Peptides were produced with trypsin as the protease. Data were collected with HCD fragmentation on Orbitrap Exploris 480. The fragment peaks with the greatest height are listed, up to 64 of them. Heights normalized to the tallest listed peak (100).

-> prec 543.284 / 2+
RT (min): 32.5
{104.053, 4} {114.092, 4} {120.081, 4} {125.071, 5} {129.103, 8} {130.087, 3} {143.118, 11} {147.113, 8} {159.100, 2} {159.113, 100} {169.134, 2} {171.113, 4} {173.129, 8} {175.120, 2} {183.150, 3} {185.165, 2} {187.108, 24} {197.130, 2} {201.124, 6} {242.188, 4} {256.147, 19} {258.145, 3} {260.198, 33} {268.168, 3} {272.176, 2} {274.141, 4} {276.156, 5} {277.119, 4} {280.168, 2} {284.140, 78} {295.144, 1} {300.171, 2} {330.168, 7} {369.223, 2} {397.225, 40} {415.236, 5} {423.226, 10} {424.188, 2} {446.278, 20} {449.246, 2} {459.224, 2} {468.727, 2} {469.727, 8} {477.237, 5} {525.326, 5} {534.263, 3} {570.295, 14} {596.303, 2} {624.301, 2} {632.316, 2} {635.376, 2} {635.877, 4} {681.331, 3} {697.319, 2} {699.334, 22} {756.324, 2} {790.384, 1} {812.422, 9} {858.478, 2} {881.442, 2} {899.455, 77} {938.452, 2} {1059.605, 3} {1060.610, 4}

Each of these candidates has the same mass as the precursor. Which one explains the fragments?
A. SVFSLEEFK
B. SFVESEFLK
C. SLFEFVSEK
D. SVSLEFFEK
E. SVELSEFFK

It's D: SVSLEFFEK.

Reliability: near certain
Peak labels:
147.11,y1
276.16,y2
423.23,y3
570.30,y4
699.33,y5
812.42,y6
899.46,y7
187.11,b2
274.14,b3
129.10,y1-18
130.09,y1-17
258.15,y2-18
681.33,y5-18
881.44,y7-18
159.11,a2
173.13,internal SL-28
201.12,internal SL
277.12,internal EF
295.14,internal FF
330.17,internal SLE
424.19,internal EFF
477.24,internal SLEF
120.08,immonium F